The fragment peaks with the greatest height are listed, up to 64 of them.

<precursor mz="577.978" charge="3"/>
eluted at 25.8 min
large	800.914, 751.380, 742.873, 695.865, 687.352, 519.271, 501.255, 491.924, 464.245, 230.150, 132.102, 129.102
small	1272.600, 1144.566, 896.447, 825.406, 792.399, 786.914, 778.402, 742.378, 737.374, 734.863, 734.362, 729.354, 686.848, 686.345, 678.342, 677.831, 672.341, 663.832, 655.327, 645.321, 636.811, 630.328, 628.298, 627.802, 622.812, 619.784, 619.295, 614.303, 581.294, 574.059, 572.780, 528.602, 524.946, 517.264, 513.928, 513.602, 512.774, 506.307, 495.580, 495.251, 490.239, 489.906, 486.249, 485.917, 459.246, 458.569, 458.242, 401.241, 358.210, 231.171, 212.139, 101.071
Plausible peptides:
#1 TKQTGEKGRIC[+57.0215]NQVL | 99%
Modified residues: carbamidomethylation on C11
Intensity explained: 39%
Bonds covered: 7 of 14
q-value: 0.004
Source protein: Succinate--CoA ligase [ADP-forming] subunit beta, mitochondrial (SUCLA2, Q9P2R7)
Position in protein: 142-156
Organism: Homo sapiens
Neutral mass: 1730.912 Da
Order not fixed by the main ion series: T1-K2, T4-E6, K7-C11
Identified fragments: b13^2 751.380, b12^2 687.352, y1 132.102, b2 230.150, b14^2 800.914, b13-17^2 742.873, b6-17 628.298, imm(Q) 101.071, y2 231.171, b3 358.210, b2-18 212.139, b14-17^2 792.399, b13-18^2 742.378, b6 645.321, b12-18^2 678.342, y6-17 729.354, b11^2 630.328

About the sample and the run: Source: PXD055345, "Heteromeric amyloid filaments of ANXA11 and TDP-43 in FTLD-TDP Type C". This one is from Homo sapiens. Experimental condition: material: prefrontal cortex, sarkosyl-insoluble filament extract; clinical group: FTLD-TDP type C; extract: sarkosyl-insoluble, chymotrypsin digest; fraction: 3. The digest was prepared with chymotrypsin. Instrument = Q Exactive Plus; fragmentation = HCD.